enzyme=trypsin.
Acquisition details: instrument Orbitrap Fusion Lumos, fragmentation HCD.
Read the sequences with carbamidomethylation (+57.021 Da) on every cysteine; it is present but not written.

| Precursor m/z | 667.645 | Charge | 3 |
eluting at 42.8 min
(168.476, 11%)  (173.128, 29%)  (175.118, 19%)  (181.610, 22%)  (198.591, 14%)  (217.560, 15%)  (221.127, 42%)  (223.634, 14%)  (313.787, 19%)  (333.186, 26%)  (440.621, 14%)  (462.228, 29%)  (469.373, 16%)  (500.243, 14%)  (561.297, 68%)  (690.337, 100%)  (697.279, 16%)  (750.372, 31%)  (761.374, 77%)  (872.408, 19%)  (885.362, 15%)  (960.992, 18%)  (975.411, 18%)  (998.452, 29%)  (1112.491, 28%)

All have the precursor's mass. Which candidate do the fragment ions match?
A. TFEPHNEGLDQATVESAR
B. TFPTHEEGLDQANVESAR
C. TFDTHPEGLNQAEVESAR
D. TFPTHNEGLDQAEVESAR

Option C. Match counts for b and y ions: 4 for A, 4 for B, 9 for C and 7 for D.

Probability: 0.99
Ions assigned:
- y6, 690.34
- y7, 761.37
- y5, 561.30
- a2, 221.13
- y4, 462.23
- b9, 998.45
- b10, 1112.49
- y3, 333.19
- y8-NH3, 872.41
- y1, 175.12
- b8, 885.36